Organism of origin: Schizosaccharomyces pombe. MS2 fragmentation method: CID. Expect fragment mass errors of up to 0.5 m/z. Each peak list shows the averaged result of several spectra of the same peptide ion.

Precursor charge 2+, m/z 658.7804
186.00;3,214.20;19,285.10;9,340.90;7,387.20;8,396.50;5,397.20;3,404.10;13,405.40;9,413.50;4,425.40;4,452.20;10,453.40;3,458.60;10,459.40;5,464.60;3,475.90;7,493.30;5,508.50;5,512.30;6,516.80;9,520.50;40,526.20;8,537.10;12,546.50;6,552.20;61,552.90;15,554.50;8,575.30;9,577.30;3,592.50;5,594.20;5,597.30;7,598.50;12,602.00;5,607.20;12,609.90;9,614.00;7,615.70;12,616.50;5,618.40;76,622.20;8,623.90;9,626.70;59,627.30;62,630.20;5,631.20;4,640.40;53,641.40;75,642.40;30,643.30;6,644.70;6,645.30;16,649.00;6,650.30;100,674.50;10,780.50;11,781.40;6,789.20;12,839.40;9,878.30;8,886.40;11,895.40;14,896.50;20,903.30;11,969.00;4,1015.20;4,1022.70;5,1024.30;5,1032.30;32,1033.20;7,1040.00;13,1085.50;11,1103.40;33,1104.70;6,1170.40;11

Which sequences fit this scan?
NVAENDHDQM[Oxidation]K
Confidence in the match: secure, 99%

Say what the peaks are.
a2 at 186.00, b2 at 214.20, b3 at 285.10, b4-NH3 at 397.20, y3-H2O at 404.10, y7 2+ at 452.20, y8 2+ at 516.80, y4 at 537.10, y9 2+ at 552.20, b7 at 780.50, b7 13C at 781.40, y6 at 789.20, b8-NH3 at 878.30, b8 at 895.40, y7 at 903.30, y8 at 1032.30, y8 13C at 1033.20, y9 at 1103.40, b10 at 1170.40

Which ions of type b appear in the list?
b2, b3, b7, b8 and b10.

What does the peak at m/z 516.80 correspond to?
Assignment for m/z 516.80: y8 2+, i.e. the last 8 residues (ENDHDQMK), charge 2+.